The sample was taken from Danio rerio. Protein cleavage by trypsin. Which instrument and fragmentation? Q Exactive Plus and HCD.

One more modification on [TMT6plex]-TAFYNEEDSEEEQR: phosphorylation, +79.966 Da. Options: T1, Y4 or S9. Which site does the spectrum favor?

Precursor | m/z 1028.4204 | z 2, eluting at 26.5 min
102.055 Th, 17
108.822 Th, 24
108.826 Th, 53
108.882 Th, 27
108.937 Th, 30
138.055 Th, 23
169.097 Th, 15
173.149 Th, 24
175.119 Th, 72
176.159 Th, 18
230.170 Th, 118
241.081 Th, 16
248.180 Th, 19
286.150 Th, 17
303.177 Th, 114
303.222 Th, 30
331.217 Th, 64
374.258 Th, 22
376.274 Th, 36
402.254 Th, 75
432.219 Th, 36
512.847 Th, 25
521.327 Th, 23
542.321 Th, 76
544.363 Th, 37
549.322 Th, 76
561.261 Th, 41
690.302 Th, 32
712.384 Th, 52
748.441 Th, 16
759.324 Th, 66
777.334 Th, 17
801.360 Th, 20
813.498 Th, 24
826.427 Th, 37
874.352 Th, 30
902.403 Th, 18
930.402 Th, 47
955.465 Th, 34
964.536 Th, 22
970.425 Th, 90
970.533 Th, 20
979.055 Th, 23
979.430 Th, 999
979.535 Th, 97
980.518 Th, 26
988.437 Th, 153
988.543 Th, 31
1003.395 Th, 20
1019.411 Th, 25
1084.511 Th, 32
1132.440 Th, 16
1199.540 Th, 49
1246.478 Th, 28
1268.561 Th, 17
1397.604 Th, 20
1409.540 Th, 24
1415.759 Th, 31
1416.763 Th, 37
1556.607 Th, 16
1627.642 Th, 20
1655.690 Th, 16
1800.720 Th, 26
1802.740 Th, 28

A modification at S9 accounts for b(4)+ at 712.384, b(5)+ at 826.427 and b(8)+ at 1199.540, whereas one at Y4 does not. The observation of b(1)+ at 331.217, b(2)+ at 402.254 and b(3)+ at 549.322 is consistent with S9 and inconsistent with T1. The modified site is S9, giving [TMT6plex]-TAFYNEEDS[Phospho]EEEQR.

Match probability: 0.99
Labelled peaks: 979.43 p-H3PO4++; 230.17 cleaved tag; 303.18 y(2)+; 549.32 b(3)+; 402.25 b(2)+; 175.12 y(1)+; 759.32 y(6)-H3PO4+; 331.22 b(1)+; 712.38 b(4)+; 1199.54 b(8)+; 561.26 y(4)+; 826.43 b(5)+; 432.22 y(3)+; 955.47 b(6)+; 1084.51 b(7)+; 690.30 y(5)+; 874.35 y(7)-H3PO4+; 303.22 a(1)+; 1246.48 y(10)-H3PO4+; 1019.41 p-H2O++; 1409.54 y(11)-H3PO4+; 521.33 a(3)+; 374.26 a(2)+; 1003.40 y(8)-H3PO4+; 1397.60 b(10)-H3PO4+; 1627.64 y(13)-H3PO4+; 1268.56 b(9)-H3PO4+; 286.15 y(2)-NH3+; 102.06 imm E; 1132.44 y(9)-H3PO4+; 1556.61 y(12)-H3PO4+; 1655.69 b(12)-H3PO4+